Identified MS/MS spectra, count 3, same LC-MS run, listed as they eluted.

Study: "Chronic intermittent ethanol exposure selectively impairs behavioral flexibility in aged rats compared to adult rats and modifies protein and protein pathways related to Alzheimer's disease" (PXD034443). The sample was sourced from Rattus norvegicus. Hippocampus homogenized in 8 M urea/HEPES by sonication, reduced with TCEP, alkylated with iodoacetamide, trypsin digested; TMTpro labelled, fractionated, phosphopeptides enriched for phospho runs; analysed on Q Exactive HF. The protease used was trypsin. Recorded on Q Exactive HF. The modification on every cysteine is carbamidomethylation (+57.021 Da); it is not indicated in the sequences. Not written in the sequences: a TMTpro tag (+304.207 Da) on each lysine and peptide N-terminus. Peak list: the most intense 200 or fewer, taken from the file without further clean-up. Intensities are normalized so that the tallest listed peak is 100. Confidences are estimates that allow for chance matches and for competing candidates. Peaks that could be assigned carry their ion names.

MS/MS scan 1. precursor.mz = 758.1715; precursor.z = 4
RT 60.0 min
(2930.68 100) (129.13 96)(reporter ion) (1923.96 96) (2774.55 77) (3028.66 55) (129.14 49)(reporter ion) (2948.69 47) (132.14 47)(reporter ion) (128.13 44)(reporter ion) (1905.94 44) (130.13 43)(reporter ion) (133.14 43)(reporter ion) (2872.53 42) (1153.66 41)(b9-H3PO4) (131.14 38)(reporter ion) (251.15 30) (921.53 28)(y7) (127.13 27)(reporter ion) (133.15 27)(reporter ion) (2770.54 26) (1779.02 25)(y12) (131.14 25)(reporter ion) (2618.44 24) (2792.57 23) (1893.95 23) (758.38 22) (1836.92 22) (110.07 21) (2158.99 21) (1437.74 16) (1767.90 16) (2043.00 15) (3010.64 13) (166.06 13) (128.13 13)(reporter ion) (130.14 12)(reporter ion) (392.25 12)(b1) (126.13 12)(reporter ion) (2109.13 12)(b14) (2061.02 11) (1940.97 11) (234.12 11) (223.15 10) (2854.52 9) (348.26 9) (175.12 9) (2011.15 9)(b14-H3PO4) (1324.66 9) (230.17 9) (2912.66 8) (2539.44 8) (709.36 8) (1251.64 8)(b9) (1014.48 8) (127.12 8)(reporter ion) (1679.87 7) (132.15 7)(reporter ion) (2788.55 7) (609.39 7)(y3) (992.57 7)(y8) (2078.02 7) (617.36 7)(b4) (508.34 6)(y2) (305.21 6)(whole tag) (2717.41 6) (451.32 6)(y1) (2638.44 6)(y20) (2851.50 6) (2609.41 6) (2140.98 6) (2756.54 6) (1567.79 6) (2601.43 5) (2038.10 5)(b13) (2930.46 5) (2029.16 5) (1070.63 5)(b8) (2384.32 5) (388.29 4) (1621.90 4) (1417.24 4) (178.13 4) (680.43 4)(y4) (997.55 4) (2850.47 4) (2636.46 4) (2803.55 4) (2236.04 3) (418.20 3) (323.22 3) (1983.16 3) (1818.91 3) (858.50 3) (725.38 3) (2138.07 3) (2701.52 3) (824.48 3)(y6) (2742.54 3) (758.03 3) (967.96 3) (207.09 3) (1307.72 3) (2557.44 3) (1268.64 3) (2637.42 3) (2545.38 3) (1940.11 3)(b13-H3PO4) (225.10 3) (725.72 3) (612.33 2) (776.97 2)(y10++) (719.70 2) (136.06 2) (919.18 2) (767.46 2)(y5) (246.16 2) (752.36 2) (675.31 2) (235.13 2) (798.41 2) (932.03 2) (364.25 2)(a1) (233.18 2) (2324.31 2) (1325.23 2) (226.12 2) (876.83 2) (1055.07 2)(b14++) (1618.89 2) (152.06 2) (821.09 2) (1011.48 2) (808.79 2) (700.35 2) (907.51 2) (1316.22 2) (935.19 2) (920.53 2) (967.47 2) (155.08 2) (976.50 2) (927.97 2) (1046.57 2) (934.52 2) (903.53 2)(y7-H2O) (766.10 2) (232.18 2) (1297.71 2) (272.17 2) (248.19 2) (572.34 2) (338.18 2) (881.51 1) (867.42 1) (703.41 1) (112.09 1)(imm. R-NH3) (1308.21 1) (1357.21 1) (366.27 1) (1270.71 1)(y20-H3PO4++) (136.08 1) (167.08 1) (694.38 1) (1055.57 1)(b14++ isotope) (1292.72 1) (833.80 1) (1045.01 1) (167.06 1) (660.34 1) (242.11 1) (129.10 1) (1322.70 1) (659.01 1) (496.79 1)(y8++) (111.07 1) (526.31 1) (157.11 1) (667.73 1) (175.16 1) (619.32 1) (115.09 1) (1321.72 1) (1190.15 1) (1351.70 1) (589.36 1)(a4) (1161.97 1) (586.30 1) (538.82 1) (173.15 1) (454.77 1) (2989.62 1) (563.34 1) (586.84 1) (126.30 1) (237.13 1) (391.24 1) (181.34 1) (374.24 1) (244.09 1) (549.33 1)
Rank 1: SPGAPSIRT[Phospho]PEKQAPGSATGK (confidence 95%)
Calculated monoisotopic mass: 3028.6528 Da | Precursor mass error: +1.3 ppm | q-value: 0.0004 | Observed mass: 3028.657 Da | Order not shown by the fragments: P2-A4, P5-R8, P10-E11, K12-Q13

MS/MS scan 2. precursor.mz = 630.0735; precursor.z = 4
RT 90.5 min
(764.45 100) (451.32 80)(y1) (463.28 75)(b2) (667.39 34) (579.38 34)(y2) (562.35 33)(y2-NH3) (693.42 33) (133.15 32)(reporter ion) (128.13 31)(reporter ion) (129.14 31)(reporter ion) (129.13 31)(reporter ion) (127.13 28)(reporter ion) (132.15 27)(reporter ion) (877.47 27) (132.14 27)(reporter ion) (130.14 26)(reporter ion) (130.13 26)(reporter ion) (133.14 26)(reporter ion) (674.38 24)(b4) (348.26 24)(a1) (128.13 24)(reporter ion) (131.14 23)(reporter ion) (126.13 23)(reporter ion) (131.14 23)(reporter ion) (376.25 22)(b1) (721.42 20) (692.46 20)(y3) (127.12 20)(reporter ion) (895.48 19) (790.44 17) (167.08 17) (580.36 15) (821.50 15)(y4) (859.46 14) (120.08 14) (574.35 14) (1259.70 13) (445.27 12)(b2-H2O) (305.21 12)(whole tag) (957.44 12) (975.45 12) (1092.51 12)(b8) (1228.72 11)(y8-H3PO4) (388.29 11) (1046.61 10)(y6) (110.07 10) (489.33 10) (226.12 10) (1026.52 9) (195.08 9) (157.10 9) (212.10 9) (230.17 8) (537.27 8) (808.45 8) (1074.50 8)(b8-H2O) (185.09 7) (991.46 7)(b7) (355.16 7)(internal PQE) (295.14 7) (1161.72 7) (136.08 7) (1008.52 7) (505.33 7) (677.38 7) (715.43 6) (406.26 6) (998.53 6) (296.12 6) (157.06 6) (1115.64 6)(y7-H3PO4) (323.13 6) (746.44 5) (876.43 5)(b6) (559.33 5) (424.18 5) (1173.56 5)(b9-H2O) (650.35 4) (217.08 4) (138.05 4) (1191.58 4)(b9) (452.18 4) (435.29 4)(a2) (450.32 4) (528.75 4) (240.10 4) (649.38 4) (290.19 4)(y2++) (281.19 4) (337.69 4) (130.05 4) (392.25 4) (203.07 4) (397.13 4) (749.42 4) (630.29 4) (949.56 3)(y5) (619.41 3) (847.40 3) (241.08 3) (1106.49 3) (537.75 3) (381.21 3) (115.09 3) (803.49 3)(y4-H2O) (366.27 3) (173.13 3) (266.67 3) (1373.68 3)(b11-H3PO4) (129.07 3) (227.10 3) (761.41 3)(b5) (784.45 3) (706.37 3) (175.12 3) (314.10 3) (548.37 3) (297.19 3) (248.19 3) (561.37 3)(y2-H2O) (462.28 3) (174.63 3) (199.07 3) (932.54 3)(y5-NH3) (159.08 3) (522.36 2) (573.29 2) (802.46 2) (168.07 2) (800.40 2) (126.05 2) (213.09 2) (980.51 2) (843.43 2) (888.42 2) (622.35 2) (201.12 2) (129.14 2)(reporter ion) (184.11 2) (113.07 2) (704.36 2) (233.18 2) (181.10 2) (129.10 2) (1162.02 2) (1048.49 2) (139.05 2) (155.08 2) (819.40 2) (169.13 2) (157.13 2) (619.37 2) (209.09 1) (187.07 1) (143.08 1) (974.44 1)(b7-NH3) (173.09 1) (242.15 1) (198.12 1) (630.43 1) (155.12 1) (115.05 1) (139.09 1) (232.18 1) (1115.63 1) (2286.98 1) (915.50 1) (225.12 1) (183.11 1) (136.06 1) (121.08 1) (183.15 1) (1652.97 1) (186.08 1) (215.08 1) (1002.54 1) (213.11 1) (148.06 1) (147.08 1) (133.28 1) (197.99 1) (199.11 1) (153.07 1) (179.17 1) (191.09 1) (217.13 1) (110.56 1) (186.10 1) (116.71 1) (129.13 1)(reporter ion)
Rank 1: ASPNSDDTVLS[Phospho]PQELQK (confidence 99%)
Calculated monoisotopic mass: 2516.2657 Da | Precursor mass error: -0.3 ppm | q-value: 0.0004 | Observed mass: 2516.265 Da | Order not shown by the fragments: P3-N4, L10-S11

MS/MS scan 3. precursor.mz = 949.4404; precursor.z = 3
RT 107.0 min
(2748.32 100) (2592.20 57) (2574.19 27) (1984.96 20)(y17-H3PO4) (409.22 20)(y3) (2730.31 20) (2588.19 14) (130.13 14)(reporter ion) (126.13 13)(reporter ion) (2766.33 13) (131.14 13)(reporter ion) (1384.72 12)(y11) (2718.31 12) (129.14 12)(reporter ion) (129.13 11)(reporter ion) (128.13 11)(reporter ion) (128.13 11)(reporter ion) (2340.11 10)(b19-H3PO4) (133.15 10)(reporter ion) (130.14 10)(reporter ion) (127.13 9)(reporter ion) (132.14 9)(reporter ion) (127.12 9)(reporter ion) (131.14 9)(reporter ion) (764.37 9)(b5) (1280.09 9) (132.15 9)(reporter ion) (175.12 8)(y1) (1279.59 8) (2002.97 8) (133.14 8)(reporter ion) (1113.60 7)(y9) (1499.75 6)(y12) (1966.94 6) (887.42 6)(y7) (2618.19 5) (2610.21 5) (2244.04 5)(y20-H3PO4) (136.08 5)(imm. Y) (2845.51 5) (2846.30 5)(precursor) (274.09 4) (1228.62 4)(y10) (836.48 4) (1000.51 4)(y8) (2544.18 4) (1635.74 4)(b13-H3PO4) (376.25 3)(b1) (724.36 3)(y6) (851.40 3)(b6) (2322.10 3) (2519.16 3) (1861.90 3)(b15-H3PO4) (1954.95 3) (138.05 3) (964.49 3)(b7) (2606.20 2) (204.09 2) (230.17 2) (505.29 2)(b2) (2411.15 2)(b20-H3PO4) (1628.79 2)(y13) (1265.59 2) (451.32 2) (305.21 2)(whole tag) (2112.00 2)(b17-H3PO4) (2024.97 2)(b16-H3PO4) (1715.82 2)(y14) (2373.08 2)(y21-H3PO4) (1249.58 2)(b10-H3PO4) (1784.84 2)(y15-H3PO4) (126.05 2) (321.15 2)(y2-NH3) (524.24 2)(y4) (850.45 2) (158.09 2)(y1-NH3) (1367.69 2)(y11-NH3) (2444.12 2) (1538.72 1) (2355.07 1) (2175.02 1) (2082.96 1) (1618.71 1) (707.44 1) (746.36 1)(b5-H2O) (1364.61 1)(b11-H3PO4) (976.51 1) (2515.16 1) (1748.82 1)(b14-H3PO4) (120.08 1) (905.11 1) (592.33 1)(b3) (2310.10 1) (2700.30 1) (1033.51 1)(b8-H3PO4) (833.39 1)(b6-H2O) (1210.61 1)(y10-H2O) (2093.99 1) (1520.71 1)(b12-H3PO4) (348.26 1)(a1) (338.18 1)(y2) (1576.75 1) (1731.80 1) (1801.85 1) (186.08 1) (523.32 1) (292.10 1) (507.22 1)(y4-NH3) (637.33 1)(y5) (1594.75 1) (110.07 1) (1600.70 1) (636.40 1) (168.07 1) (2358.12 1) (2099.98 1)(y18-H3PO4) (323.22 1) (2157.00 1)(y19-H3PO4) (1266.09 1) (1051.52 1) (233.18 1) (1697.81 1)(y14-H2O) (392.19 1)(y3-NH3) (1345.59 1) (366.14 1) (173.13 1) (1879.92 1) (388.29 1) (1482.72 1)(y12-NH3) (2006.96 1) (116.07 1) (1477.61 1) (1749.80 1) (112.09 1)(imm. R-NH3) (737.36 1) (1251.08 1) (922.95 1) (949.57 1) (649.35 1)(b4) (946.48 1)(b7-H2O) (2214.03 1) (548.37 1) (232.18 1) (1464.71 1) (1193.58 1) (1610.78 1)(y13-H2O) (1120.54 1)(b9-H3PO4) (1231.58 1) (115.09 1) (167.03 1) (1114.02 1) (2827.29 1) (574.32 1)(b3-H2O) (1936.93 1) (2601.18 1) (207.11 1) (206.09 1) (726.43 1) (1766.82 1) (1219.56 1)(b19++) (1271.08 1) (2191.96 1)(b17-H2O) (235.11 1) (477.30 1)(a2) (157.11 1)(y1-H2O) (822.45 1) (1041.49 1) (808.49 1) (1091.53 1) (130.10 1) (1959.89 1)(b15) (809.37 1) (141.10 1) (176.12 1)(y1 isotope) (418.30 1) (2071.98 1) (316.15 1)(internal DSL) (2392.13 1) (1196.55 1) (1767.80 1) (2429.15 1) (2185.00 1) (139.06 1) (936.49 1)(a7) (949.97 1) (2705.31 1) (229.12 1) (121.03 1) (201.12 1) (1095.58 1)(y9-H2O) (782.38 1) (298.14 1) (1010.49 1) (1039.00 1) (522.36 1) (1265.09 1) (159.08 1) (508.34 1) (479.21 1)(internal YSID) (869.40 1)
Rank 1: AESGDSLS[Phospho]SEDRDLLYSIDAYR (confidence 90%); or AESGDSLSS[Phospho]EDRDLLYSIDAYR (confidence 5%)
The doubt is over which residue is modified.
Calculated monoisotopic mass: 2845.2980 Da | Precursor mass error: +0.5 ppm | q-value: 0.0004 | Observed mass: 2845.299 Da | Order not shown by the fragments: none